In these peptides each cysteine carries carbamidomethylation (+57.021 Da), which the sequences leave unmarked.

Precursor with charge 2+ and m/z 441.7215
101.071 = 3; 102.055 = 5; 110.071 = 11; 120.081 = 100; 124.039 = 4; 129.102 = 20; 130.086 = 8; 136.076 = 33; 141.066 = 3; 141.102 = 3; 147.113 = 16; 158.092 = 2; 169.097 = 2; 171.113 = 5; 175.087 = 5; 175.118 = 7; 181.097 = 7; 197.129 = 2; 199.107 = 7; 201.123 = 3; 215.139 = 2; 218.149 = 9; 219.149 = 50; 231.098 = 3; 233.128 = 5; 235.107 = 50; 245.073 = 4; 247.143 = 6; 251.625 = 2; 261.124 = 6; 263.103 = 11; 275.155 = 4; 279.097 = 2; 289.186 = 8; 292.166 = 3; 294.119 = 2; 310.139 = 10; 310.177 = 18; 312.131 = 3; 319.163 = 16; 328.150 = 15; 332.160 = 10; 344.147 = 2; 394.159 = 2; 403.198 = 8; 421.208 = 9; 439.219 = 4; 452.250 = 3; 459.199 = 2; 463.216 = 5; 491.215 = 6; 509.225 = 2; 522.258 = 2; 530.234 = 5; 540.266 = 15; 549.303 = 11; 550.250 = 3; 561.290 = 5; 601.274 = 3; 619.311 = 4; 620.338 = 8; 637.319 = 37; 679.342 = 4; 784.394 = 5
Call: DFAPYAAK - 99%
Mods: none; Error: +0.1 ppm; Intensity explained: 50%; Cleavages seen: 6 of 7; From protein: ABC-type transporter, periplasmic component: HAAT family (Rmet_1862, Q1LM85); Taxon: Cupriavidus metallidurans; Measured neutral mass: 881.428 Da; Order not fixed by the main ion series: D1-F2
Ion assignments: {"immonium F": 120.081, "y1-H2O": 129.102, "y1-NH3": 130.086, "immonium Y": 136.076, "int. AP-CO": 141.102, "y1": 147.113, "int. AP": 169.097, "y2-NH3": 201.123, "y2": 218.149, "int. PY-CO": 233.128, "a2": 235.107, "int. PY": 261.124, "b2": 263.103, "y5^2": 275.155, "y3": 289.186, "int. APY": 332.160, "int. APYA": 403.198, "y4": 452.250, "y5": 549.303, "y6": 620.338}

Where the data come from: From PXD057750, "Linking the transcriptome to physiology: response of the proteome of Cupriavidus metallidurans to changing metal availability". The sample was sourced from Cupriavidus metallidurans CH34. Sample details: medium: Tris-buffered mineral salt medium with sodium gluconate. Proteins were digested with trypsin. Recorded with HCD fragmentation (instrument: Orbitrap Exploris 480).